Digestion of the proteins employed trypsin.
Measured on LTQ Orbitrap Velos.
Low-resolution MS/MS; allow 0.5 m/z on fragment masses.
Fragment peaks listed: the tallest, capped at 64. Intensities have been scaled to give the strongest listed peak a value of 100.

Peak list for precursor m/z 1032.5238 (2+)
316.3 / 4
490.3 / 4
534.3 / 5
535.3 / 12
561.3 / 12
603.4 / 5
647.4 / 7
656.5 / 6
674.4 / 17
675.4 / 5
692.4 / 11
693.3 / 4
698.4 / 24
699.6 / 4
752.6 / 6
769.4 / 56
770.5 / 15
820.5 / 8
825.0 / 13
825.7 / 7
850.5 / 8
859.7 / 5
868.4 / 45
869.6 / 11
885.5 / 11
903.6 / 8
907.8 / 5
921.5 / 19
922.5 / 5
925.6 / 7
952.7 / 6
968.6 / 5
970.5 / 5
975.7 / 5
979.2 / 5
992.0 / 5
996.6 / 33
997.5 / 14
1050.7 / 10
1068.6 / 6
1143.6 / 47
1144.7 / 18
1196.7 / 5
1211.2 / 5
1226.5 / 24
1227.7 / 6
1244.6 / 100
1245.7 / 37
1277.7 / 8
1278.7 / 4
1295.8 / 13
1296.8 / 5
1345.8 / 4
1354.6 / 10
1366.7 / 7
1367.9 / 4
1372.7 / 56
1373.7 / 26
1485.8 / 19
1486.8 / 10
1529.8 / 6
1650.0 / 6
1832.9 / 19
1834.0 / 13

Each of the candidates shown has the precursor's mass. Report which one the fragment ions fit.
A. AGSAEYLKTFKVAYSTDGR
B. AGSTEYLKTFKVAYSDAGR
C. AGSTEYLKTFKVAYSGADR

A - AGSAEYLKTFKVAYSTDGR.

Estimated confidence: 99%
Marked peaks:
m/z 1244.6: y_11
m/z 769.4: y_7
m/z 1372.7: y_12
m/z 1143.6: y_10
m/z 868.4: y_8
m/z 1245.7: y_11 M+1
m/z 996.6: y_9
m/z 1373.7: y_12 M+1
m/z 698.4: y_6
m/z 1485.8: y_13
m/z 921.5: b_9
m/z 1832.9: b_17
m/z 1144.7: y_10 M+1
m/z 674.4: b_7-H2O
m/z 770.5: y_7 M+1
m/z 997.5: y_9 M+1
m/z 825.0: y_14^2
m/z 1295.8: b_12
m/z 1834.0: b_17 M+1
m/z 535.3: y_5
m/z 561.3: b_6-H2O
m/z 692.4: b_7
m/z 869.6: y_8 M+1
m/z 1050.7: b_10-H2O
m/z 1486.8: y_13 M+1
m/z 820.5: b_8
m/z 1277.7: b_12-H2O
m/z 850.5: y_8-H2O
m/z 903.6: b_9-H2O
m/z 1366.7: b_13
m/z 1529.8: b_14
m/z 1068.6: b_10
m/z 1196.7: b_11
m/z 968.6: y_17^2
m/z 1296.8: b_12 M+1
m/z 922.5: b_9 M+1
m/z 1367.9: b_13 M+1
m/z 693.3: b_7 M+1
m/z 699.6: y_6 M+1